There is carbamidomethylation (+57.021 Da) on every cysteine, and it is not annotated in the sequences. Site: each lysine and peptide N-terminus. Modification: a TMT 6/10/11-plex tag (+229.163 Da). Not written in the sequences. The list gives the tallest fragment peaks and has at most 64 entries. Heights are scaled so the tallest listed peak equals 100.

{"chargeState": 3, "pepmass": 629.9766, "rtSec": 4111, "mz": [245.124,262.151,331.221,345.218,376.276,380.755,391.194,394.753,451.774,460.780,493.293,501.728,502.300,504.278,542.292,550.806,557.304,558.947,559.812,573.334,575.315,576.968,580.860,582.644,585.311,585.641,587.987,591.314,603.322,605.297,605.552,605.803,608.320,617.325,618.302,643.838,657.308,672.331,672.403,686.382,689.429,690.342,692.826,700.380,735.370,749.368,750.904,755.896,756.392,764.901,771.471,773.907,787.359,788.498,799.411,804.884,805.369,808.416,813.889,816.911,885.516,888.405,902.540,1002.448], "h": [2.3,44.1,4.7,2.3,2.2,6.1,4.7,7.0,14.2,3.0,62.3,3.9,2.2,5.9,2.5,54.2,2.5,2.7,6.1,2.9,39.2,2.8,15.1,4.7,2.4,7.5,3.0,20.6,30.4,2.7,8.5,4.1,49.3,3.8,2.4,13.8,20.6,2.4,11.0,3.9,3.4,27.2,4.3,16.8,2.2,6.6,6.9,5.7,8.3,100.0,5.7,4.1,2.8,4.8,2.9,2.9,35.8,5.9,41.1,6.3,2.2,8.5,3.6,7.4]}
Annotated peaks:
- 262.151: y2 +SR
- 391.194: y3 +E
- 504.278: y4 +L
- 575.315: y5 +A
- 690.342: y6 +D
- 805.369: y7 +D
- 689.429: b4
- 345.218: b4++
- 788.498: b5 +V
- 394.753: b5++
- 902.540: b6 +N
- 451.774: b6++
- 657.308: b9++ +T(ph)DD
- 692.826: b10++ +A
- 749.368: b11++ +L
- 813.889: b12++ +E
- 245.124: y2-NH3
- 557.304: y5-H2O
- 672.331: y6-H2O
- 787.359: y7-H2O
- 888.405: y8-H3PO4
- 1002.448: y9-H3PO4
- 501.728: y9-H3PO4++
- 573.334: b3-NH3
- 672.403: b4-NH3
- 771.471: b5-NH3
- 885.516: b6-NH3
- 493.293: b7-H3PO4++
- 550.806: b8-H3PO4++
- 608.320: b9-H3PO4++
- 643.838: b10-H3PO4++
- 700.380: b11-H3PO4++
- 764.901: b12-H3PO4++
- 804.884: b12-H2O++
- 808.416: b13-H3PO4++
First choice: RFGVVNT(ph)DDALESR - 99%
Modified residues: phosphorylation on T7
Protein match: SAP domain-containing protein, putative (PF3D7_0912500, C0H535)
Organism: Plasmodium falciparum
Precursor neutral mass: 1886.908 Da
Residues the ladder does not order: R1-V4, S13-R14

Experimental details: The biological material was derived from Plasmodium falciparum 3D7. Conditions of this sample: strain: 3D7 DiCre PP7-HA:loxP; material: schizonts (saponin-lysed parasite pellet); medium: RPMI 1640 with Albumax II in human erythrocytes; extract: SMOAC phosphopeptide enrichment, basic reversed-phase fractionation; tmt channels: vehicle (DMSO) vs rapamycin-induced PP7 disruption, 5 each; fraction: fraction 4. Proteins were digested with trypsin. MS/MS on Orbitrap Eclipse, fragmentation by CID.